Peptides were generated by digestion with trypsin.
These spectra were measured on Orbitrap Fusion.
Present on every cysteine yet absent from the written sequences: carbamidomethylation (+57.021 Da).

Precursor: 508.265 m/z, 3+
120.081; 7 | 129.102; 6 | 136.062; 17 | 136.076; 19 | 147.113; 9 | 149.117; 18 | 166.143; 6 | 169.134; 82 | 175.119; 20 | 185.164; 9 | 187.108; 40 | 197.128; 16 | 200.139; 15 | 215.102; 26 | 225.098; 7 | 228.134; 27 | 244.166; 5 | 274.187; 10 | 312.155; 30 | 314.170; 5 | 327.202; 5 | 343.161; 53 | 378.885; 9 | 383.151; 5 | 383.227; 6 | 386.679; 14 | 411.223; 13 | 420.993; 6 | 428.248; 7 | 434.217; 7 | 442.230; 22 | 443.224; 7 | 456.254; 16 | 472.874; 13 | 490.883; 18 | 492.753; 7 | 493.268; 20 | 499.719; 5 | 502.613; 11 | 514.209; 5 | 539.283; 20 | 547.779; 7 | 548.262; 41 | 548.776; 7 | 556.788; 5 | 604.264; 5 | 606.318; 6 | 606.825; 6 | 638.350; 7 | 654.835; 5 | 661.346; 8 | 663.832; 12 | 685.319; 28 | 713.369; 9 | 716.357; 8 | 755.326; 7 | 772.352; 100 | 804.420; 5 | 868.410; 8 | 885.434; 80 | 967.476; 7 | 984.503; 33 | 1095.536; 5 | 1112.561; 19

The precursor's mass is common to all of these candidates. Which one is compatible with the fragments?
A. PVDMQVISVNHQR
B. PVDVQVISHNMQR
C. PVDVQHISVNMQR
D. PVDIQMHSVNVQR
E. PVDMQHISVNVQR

PVDVQVISHNMQR, choice B. Matching b and y ions: 6 for A, 21 for B, 14 for C, 6 for D and 6 for E.

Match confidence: 99%
Assignments:
y1 +R: 175.119
y3 +MQ: 434.217
y4 +N: 548.262
y5 +H: 685.319
y5²⁺: 343.161
y6 +S: 772.352
y6²⁺: 386.679
y7 +I: 885.434
y7²⁺: 443.224
y8 +V: 984.503
y8²⁺: 492.753
y9 +Q: 1112.561
y9²⁺: 556.788
y10²⁺ +V: 606.318
y11²⁺ +D: 663.832
y12²⁺ +V: 713.369
b2 +PV: 197.128
b3 +D: 312.155
b4 +V: 411.223
b5 +Q: 539.283
b6 +V: 638.350
y6-NH3: 755.326
y7-NH3: 868.410
y8-NH3: 967.476
y9-NH3: 1095.536
y9-H2O²⁺: 547.779
a2: 169.134
a4: 383.227
internal-VD-CO: 187.108
internal-VQ-CO: 200.139
internal-VD: 215.102
internal-SH: 225.098
internal-VQ: 228.134
internal-VDV: 314.170
internal-VQV: 327.202
internal-HNM: 383.151
internal-QVIS: 428.248
internal-VDVQ: 442.230
y10²⁺ 13C: 606.825